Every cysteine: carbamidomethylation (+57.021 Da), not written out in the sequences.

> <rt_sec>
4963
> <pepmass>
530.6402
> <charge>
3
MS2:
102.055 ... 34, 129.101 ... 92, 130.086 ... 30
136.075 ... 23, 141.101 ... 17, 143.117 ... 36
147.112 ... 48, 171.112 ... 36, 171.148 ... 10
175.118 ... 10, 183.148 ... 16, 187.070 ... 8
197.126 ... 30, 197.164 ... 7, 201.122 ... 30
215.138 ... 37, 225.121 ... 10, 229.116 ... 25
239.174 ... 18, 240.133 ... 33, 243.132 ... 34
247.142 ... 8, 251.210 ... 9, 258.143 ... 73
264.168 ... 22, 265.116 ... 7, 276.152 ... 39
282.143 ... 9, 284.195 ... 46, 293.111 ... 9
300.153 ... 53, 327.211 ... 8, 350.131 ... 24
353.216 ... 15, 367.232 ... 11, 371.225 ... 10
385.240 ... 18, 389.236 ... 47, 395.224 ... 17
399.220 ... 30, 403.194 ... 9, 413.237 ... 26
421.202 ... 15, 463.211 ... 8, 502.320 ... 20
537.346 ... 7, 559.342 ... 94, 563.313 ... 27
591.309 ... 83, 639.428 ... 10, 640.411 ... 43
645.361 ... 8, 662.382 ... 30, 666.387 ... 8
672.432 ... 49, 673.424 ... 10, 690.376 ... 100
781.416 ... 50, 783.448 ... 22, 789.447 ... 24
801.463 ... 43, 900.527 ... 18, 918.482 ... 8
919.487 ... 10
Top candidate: KYEGLVVEIGLLEK
Posterior probability: 0.99
Other possibilities: none
Modifications: none
Calculated monoisotopic mass: 1588.9076 Da
Precursor mass error: -5.6 ppm
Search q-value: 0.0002
Neutral mass: 1588.899 Da
Identified fragments:
| m/z | ion |
|---|---|
| 147.112 | y1 |
| 276.152 | y2 |
| 389.236 | y3 |
| 502.320 | y4 |
| 559.342 | y5 |
| 672.432 | y6 |
| 801.463 | y7 |
| 900.527 | y8 |
| 421.202 | b3 |
| 591.309 | b5 |
| 690.376 | b6 |
| 789.447 | b7 |
| 395.224 | b7++ |
| 918.482 | b8 |
| 129.101 | y1-H2O |
| 130.086 | y1-NH3 |
| 258.143 | y2-H2O |
| 371.225 | y3-H2O |
| 783.448 | y7-H2O |
| 403.194 | b3-H2O |
| 264.168 | a2 |
| 563.313 | a5 |
| 662.382 | a6 |
| 143.117 | int(GL-CO) |
| 171.112 | int(GL) |
| 187.070 | int(EG) |
| 201.122 | int(VE-CO) |
| 215.138 | int(EI-CO) |
| 225.121 | int(EI-H2O) |
| 229.116 | int(VE) |
| 243.132 | int(EI) |
| 265.116 | int(YE-CO) |
| 282.143 | int(EGL-H2O) |
| 284.195 | int(IGL) |
| 293.111 | int(YE) |
| 300.153 | int(EGL) |
| 350.131 | int(YEG) |
| 399.220 | int(EGLV) |
| 413.237 | int(EIGL) |
| 463.211 | int(YEGL) |
| 102.055 | Imm-E |
| 136.075 | Imm-Y |

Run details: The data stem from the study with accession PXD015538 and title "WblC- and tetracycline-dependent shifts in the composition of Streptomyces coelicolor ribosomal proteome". Sample species: Streptomyces coelicolor A3(2). YEME cultures treated with 0.25 µg/ml tetracycline for 2 h; 70S ribosomes purified by sucrose gradient, urea denatured, reduced, alkylated, trypsin digested, C18 cleaned; nanoLC C18 100 min gradient, Q Exactive HCD, label-free quantification in MaxQuant. Digestion enzyme: trypsin. Note that the data were acquired on Q Exactive with HCD fragmentation.